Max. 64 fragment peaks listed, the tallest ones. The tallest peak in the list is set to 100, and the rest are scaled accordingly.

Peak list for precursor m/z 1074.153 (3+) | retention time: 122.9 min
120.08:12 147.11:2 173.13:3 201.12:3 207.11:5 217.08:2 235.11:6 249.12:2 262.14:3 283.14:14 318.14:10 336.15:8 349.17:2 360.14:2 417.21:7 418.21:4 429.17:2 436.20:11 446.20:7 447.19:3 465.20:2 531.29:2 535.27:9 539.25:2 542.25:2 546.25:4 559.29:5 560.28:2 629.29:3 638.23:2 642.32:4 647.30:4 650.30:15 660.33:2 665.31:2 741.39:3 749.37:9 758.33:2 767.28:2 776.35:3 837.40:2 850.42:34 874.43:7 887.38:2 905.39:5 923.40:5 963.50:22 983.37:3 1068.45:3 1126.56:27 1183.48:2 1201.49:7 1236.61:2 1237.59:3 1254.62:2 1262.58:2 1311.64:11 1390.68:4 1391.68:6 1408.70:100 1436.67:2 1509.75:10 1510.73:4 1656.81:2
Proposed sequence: SFTVETEEYDFSEFTPGQYITVDVSSDK - 99%
Mods: none
Elemental formula: C144H206N30O54
Measured neutral mass: 3219.437 Da
Labelled peaks: 120.08: immonium F; 147.11: y1; 173.13: int TV-CO; 201.12: int TV; 207.11: a2; 217.08: int SE; 235.11: b2; 249.12: int FT; 262.14: y2; 283.14: int PGQ; 318.14: b3-H2O; 336.15: b3; 349.17: y3; 360.14: int ETE; 417.21: b4-H2O; 436.20: y4; 446.20: int PGQY; 465.20: int SEFT; 535.27: y5; 546.25: b5-H2O; 559.29: int PGQYI; 647.30: b6-H2O; 650.30: y6; 665.31: b6; 749.37: y7; 776.35: b7-H2O; 850.42: y8; 905.39: b8-H2O; 923.40: b8; 963.50: y9; 1068.45: b9-H2O; 1126.56: y10; 1183.48: b10-H2O; 1201.49: b10; 1236.61: y11-H2O; 1237.59: y11-NH3; 1254.62: y11; 1311.64: y12; 1390.68: y13-H2O; 1391.68: y13-NH3; 1408.70: y13; 1509.75: y14; 1656.81: y15

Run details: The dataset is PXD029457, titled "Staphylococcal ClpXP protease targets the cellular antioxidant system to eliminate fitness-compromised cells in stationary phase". Origin (species): Staphylococcus aureus. 100 µg protein reduced (DTT), alkylated (iodoacetamide), trypsin digested, C18 cleaned; 500 ng on 50 cm PepMap C18 nanoLC, 155 min gradient; Orbitrap Fusion Lumos DDA, HCD, MS1 120k, MS2 30k. The peptides come from proteins digested with trypsin. Instrument | Orbitrap Fusion Lumos.